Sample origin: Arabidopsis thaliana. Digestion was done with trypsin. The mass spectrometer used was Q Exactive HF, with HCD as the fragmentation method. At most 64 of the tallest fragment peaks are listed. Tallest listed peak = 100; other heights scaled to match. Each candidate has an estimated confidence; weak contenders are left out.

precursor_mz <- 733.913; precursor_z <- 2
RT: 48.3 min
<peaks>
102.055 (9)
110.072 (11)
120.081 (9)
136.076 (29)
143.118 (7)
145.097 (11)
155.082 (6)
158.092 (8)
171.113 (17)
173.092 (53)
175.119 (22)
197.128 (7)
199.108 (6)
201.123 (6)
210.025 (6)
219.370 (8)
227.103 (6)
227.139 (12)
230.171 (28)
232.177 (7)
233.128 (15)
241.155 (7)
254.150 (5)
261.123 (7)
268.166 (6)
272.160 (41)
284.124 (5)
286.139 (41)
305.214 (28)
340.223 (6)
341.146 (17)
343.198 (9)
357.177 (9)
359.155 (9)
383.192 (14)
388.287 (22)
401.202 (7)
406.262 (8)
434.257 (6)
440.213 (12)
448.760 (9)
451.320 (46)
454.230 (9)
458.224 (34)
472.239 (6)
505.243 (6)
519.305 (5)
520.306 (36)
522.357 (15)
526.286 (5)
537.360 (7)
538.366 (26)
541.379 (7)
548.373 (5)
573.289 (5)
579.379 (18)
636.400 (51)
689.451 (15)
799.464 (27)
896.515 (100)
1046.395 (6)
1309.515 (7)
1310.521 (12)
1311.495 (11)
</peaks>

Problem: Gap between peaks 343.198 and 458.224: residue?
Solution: The peaks are 115.026 apart, matching aspartate (D) with residue mass 115.027.

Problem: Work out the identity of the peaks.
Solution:
mz,ion
451.320,y1
522.357,y2
579.379,y3
636.400,y4
799.464,y5
896.515,y6
448.760,y6(2+)
173.092,b2
272.160,b3
343.198,b4
458.224,b5
155.082,b2-H2O
254.150,b3-H2O
440.213,b5-H2O
145.097,a2
143.118,int AV-CO
171.113,int AV
233.128,int PY-CO
261.123,int PY
286.139,int VAD
357.177,int AVAD
136.076,imm Y
305.214,intact tag

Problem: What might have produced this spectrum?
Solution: TAVADIPYGGAK[+304.2071]
Probability: 0.99

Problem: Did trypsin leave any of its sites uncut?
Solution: No missed cleavages.